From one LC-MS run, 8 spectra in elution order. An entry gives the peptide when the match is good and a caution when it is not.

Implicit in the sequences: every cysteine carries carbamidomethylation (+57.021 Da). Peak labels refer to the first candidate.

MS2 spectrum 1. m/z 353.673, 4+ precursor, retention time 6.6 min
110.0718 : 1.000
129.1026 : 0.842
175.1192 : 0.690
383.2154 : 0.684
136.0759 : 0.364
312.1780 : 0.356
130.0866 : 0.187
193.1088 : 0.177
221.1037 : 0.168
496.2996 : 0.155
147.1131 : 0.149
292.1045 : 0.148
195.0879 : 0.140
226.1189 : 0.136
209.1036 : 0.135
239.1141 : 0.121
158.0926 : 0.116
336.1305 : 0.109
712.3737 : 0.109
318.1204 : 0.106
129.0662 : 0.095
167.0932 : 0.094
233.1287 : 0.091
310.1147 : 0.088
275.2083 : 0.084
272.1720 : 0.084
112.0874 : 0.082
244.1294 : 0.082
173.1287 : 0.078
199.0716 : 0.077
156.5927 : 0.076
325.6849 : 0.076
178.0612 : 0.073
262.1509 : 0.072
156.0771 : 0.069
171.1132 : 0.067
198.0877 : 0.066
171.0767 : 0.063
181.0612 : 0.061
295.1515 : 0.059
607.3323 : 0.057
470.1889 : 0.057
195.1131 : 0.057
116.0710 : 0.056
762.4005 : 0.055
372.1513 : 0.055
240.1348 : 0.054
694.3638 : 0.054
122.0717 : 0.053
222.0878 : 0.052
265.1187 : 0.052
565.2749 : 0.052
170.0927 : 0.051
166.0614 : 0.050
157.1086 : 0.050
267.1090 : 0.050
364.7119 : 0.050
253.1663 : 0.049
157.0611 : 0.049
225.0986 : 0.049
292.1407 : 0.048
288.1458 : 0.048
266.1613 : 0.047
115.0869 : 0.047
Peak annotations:
147.1131,y1 +K
275.2083,y2 +K
762.4005,y6
129.1026,y1-H2O
130.0866,y1-NH3
198.0877,b2-H2O
199.0716,b2-NH3
372.1513,b4-H2O
470.1889,b5-NH3
136.0759,immonium Y
Best match: QSSSPYEDKDKK
Assignment confidence: 90%

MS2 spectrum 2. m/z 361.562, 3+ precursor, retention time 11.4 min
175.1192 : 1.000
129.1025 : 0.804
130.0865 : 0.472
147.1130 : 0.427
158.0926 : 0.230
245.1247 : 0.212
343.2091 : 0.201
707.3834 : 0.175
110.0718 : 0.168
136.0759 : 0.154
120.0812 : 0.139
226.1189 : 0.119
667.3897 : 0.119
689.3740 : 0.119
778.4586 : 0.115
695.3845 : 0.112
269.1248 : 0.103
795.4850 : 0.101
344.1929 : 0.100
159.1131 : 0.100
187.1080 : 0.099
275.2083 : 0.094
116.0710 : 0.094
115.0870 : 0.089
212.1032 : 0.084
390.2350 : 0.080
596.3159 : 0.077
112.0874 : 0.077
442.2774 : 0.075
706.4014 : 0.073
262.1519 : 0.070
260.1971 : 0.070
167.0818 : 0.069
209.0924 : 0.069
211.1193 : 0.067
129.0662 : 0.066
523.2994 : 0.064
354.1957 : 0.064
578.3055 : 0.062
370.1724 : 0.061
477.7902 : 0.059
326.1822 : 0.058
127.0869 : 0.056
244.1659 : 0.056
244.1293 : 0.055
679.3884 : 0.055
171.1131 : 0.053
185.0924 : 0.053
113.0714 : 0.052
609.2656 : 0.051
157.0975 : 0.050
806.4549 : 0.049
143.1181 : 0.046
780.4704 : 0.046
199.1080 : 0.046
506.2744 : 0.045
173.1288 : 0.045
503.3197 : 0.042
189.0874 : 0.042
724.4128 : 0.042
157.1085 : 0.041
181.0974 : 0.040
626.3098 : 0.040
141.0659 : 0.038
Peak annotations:
147.1130,y1 +K
260.1971,y2 +I
477.7902,y9 2+
724.4128,b7
129.1025,y1-H2O
130.0865,y1-NH3
523.2994,b5-NH3
262.1519,b5-NH3 2+
706.4014,b7-H2O
707.3834,b7-NH3
354.1957,b7-NH3 2+
806.4549,b8-NH3
112.0874,immonium R-NH3
Best match: KARPSPSVIK
Assignment confidence: 75%
Could also be: ARPSPSVIKK - 20%
More than one peptide fits the precursor and some of the fragments.

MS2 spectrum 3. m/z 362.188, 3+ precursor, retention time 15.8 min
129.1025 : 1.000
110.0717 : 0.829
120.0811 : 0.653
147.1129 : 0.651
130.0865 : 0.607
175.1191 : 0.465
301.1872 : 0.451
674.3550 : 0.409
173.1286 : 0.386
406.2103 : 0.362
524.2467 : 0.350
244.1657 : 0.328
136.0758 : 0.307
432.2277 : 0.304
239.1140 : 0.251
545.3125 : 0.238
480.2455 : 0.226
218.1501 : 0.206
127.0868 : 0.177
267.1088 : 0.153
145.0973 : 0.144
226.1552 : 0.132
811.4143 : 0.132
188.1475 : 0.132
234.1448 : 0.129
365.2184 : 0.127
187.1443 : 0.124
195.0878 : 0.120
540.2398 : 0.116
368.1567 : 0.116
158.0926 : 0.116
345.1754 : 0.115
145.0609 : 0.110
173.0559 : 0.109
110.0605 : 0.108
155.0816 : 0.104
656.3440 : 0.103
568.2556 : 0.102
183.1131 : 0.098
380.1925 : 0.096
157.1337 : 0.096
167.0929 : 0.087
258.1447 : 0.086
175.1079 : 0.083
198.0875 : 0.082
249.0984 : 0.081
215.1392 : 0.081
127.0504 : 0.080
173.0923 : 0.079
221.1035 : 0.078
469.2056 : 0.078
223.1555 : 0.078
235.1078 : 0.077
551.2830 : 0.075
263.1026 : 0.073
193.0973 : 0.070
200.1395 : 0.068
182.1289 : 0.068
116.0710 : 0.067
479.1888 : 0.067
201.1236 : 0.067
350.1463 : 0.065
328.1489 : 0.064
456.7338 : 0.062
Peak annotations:
147.1129,y1 +K
244.1657,y2 +P
301.1872,y3 +G
432.2277,y4 +M
545.3125,y5 +I
674.3550,y6 +E
811.4143,y7 +H
406.2103,y7 2+
456.7338,y8 2+ +T
173.0923,b2 +AT
540.2398,b5 +THE
129.1025,y1-H2O
130.0865,y1-NH3
226.1552,y2-H2O
656.3440,y6-H2O
155.0816,b2-H2O
145.0973,a2
350.1463,int THE-H2O
368.1567,int THE
380.1925,int HEI
469.2056,int TTHE
110.0717,immonium H
Best match: ATTHEIMGPK
Assignment confidence: 99%

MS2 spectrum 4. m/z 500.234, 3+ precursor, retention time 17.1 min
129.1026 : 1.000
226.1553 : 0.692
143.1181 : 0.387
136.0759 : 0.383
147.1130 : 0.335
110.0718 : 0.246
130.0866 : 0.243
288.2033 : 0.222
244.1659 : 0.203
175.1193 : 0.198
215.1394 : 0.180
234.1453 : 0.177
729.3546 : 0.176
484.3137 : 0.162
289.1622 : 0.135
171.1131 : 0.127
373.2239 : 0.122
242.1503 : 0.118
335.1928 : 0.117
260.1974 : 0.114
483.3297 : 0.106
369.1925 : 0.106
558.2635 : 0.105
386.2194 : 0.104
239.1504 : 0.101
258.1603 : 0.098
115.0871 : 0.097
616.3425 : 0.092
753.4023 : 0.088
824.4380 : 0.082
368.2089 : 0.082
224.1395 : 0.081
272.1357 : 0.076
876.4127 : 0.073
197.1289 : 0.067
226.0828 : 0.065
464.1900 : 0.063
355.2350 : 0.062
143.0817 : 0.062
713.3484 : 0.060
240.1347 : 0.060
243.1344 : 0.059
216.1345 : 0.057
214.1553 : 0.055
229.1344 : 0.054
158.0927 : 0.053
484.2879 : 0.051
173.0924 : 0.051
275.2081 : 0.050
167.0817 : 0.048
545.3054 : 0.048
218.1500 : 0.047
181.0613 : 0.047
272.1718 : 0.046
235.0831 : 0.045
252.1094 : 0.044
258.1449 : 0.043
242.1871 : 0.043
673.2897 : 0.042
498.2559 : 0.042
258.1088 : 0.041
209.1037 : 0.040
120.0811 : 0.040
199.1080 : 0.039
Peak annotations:
147.1130,y1 +K
234.1453,y2 +S
335.1928,y3 +T
498.2559,y4 +Y
713.3484,y6 +NT
876.4127,y7 +Y
243.1344,b2 +LE
129.1026,y1-H2O
130.0866,y1-NH3
216.1345,y2-H2O
215.1394,a2
110.0718,immonium H
136.0759,immonium Y
Best match: LEENHYNTYTSK
Assignment confidence: 99%

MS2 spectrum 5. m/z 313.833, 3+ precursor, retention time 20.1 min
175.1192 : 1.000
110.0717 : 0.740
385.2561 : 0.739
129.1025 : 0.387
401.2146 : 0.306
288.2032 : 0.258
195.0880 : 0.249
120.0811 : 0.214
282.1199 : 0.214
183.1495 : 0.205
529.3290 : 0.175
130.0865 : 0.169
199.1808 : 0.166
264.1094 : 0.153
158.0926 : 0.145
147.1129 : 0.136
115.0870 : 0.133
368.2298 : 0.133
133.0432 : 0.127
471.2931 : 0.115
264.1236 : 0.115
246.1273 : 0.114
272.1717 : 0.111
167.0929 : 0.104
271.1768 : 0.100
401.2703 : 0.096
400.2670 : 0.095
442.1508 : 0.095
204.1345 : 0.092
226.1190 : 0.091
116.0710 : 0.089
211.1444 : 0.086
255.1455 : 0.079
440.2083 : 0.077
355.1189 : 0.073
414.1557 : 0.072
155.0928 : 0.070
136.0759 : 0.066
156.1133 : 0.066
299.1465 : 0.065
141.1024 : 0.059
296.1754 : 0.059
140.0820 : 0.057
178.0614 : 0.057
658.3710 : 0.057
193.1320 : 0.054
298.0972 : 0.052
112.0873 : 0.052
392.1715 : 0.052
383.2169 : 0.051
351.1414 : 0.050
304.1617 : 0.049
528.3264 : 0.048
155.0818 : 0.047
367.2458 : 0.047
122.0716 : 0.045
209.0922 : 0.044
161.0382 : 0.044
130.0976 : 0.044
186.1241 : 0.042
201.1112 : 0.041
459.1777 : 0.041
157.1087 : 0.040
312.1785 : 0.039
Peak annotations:
175.1192,y1 +R
288.2032,y2 +L
385.2561,y3 +P
193.1320,y3 2+
658.3710,y5 +CI
282.1199,b3 +SGH
442.1508,b4 +C
157.1087,y1-H2O
158.0926,y1-NH3
271.1768,y2-NH3
367.2458,y3-H2O
368.2298,y3-NH3
264.1094,b3-H2O
414.1557,a4
167.0929,int GH-CO
183.1495,int IP-CO
195.0880,int GH
211.1444,int IP
298.0972,int HC
355.1189,int GHC
110.0717,immonium H
112.0873,immonium R-NH3
133.0432,immonium C(cam)
Best match: SGHCIPLR
Assignment confidence: 99%

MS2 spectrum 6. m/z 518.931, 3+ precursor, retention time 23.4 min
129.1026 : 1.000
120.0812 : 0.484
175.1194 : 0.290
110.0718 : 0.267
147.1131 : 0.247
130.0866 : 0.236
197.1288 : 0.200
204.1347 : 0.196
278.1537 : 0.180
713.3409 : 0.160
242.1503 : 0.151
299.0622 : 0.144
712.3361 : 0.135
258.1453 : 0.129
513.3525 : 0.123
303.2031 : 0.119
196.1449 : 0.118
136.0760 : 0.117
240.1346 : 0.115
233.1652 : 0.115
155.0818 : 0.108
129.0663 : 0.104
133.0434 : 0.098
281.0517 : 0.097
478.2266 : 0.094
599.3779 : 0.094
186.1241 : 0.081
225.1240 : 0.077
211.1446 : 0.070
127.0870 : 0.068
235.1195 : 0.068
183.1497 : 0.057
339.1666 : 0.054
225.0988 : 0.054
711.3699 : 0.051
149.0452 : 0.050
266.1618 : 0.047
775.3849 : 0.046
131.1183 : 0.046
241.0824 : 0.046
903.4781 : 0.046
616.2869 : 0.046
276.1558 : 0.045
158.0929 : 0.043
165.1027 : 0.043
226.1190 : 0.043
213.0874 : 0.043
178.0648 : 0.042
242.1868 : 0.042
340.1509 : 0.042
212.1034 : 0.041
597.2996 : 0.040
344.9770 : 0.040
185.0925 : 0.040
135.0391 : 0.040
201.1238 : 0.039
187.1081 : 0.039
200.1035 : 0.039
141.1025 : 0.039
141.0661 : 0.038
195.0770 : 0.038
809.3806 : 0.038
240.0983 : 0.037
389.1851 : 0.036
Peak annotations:
147.1131,y1 +K
204.1347,y2 +G
303.2031,y3 +V
775.3849,y7
903.4781,y8 +K
242.1503,b2 +QL
129.1026,y1-H2O
130.0866,y1-NH3
186.1241,y2-H2O
187.1081,y2-NH3
225.1240,b2-NH3
339.1666,b3-H2O
340.1509,b3-NH3
110.0718,immonium H
Best match: QLDASHKELDDVGK
Assignment confidence: 90%

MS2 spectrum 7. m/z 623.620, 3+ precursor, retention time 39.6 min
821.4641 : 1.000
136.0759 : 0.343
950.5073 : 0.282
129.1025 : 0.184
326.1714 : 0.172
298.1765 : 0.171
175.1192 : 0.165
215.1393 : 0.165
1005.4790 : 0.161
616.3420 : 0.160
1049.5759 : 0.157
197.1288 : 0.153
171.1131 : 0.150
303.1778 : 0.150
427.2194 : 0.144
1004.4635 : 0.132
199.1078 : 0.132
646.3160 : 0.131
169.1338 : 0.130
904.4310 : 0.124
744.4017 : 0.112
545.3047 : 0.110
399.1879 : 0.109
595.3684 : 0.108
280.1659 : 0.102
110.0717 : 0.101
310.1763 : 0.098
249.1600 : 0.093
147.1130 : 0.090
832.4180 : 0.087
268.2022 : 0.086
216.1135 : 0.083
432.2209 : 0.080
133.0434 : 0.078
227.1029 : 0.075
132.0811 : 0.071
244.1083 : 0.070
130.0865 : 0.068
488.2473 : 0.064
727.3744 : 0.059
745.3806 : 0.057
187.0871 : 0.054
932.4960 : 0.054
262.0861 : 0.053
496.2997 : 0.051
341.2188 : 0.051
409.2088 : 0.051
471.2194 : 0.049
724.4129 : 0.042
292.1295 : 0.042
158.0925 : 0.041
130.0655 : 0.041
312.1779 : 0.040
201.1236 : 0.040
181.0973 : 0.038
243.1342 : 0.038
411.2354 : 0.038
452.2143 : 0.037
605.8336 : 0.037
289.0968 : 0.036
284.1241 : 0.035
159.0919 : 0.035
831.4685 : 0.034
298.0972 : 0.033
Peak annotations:
147.1130,y1 +K
310.1763,y2 +Y
129.1025,y1-H2O
130.0865,y1-NH3
249.1600,a2
110.0717,immonium H
133.0434,immonium C(cam)
136.0759,immonium Y
Best match: IYQQHCGGENLCVYK
Assignment confidence: 60%

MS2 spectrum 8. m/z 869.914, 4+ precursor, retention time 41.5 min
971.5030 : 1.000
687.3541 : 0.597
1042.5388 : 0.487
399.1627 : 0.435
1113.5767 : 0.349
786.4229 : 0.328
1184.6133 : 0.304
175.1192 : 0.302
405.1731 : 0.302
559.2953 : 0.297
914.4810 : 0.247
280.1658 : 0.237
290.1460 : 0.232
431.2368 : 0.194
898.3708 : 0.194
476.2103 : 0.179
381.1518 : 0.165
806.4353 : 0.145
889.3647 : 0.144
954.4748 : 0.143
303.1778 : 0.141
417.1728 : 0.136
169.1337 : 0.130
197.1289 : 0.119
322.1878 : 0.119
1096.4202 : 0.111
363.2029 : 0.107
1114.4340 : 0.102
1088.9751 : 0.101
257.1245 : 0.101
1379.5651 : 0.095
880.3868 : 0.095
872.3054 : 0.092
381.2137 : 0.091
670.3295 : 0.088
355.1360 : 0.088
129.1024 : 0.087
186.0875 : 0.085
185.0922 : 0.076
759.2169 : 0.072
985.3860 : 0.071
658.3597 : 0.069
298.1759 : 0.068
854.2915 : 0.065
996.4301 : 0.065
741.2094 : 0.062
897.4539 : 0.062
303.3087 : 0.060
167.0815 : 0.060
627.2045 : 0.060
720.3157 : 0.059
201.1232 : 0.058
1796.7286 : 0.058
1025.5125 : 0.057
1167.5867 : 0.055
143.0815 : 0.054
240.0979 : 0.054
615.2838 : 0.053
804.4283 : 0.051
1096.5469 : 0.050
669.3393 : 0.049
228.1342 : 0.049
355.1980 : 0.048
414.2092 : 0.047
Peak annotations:
175.1192,y1 +R
303.1778,y2 +Q
431.2368,y3 +Q
559.2953,y4 +Q
687.3541,y5 +Q
786.4229,y6 +V
914.4810,y7 +Q
971.5030,y8 +G
1042.5388,y9 +A
1113.5767,y10 +A
1184.6133,y11 +A
417.1728,b6
898.3708,b21 2+
996.4301,b23 2+ +PV
414.2092,y3-NH3
670.3295,y5-NH3
897.4539,y7-NH3
954.4748,y8-NH3
1025.5125,y9-NH3
1096.5469,y10-NH3
1167.5867,y11-NH3
399.1627,b6-H2O
889.3647,b21-H2O 2+
1088.9751,b25-NH3 2+
143.0815,int AA
167.0815,int SP-H2O
169.1337,int PV-CO
185.0922,int SP
186.0875,int GQ
197.1289,int PV
201.1232,int VT
228.1342,int QV
257.1245,int QQ
280.1658,int PVT-H2O
298.1759,int PVT
355.1980,int SAPV
Best match: GGTGGSPGSSSSSGSSREDSAPVTTVAAAGQVQQQQR
Assignment confidence: 90%

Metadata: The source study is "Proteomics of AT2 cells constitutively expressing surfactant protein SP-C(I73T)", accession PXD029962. Taxonomy: Mus musculus. Sample details: strain: C57BL/6J; material: isolated lung alveolar type 2 cells; genotype: Sftpc I73T knock-in (I73T/CreERT). Protein cleavage by trypsin. Mass spectrometer Q Exactive HF, fragmentation HCD.